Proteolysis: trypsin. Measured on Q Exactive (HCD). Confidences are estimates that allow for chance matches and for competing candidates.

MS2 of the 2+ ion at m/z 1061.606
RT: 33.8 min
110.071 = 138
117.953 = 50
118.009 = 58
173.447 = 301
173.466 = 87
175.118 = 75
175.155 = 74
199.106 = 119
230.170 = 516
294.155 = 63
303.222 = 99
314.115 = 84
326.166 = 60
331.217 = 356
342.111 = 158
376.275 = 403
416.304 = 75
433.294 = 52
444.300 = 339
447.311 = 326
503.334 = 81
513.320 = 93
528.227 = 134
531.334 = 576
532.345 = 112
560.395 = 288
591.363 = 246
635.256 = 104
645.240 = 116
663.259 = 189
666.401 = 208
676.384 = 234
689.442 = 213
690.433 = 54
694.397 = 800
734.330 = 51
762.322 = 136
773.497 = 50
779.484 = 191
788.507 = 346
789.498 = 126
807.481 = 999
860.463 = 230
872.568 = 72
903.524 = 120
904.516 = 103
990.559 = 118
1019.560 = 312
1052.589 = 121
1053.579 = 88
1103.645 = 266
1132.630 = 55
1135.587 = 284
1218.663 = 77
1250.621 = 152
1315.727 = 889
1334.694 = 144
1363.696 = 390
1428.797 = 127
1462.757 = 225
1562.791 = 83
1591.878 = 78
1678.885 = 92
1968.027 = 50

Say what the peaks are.
807.481: b(5) | 1315.727: y(10) | 694.397: b(4) | 531.334: b(3) | 230.170: intact tag | 376.275: y(1) | 331.217: b(1) | 788.507: y(5) | 444.300: b(2) | 447.311: y(2) | 1019.560: b(7) | 560.395: y(3) | 1103.645: y(8) | 676.384: b(4)-H2O | 689.442: y(4) | 666.401: a(4) | 779.484: a(5) | 1334.694: b(10) | 528.227: PDLSD internal | 1428.797: y(11) | 1052.589: p-H2O^2+ | 903.524: y(6) | 990.559: y(7) | 303.222: a(1) | 513.320: b(3)-H2O | 1678.885: y(13) | 1562.791: b(12) | 503.334: a(3) | 1591.878: y(12) | 1218.663: y(9) | 416.304: a(2) | 1132.630: b(8)

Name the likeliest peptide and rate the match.
(+229.16)-TLSYLPDLSDVELAK(+229.16)
Confidence: 99%
Runners-up: -

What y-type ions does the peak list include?
y1, y2, y3, y4, y5, y6, y7, y8, y9, y10, y11, y12 and y13.

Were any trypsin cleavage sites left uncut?
No site was missed.